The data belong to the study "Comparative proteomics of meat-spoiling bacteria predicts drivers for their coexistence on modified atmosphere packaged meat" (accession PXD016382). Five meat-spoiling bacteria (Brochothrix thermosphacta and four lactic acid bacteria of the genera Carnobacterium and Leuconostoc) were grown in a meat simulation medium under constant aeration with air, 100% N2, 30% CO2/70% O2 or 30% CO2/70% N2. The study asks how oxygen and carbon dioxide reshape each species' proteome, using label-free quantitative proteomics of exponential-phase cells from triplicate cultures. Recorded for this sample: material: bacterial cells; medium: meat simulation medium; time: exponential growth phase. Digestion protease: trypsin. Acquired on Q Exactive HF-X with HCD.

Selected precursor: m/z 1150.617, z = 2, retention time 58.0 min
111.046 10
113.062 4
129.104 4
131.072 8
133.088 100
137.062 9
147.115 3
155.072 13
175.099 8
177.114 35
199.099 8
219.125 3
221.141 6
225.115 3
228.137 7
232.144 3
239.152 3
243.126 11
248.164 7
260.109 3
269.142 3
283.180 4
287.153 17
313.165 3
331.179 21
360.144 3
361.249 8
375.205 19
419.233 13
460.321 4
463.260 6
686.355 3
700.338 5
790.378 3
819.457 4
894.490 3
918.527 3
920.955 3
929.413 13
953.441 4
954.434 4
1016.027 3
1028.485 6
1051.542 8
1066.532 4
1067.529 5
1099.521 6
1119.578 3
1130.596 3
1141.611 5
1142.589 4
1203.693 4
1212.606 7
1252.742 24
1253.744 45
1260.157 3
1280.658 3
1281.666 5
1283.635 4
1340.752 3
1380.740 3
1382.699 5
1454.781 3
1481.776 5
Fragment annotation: 147.115 y(1)+ +K; 248.164 y(2)+ +T; 361.249 y(3)+ +L; 460.321 y(4)+ +V; 819.457 y(7)+ +TEE; 918.527 y(8)+ +V; 1203.693 y(11)+ +SVV; 1340.752 y(12)+ +H; 894.490 y(15)++ +WFN; 1016.027 y(18)++ +GGE; 1051.542 y(19)++ +A; 1283.635 b(12)+; 1382.699 b(13)+ +V; 1481.776 b(14)+ +V; 920.955 b(17)++ +TEE; 129.104 y(1)-H2O+; 1141.611 p-H2O++
Rank 1: VVAGGEWFNHSVVVTEEVLTK - strong
Modifications: none
Molecular formula: C105H162N26O32
Theoretical neutral mass: 2299.1848 Da
Neutral mass: 2299.219 Da
Probable co-eluting peptide: MIDDDSEIVTIIYGENTNQK/2 at m/z 1149.56, with 790.378 y(7)+; 953.441 y(8)+; 1066.532 y(9)+; 1280.658 y(11)+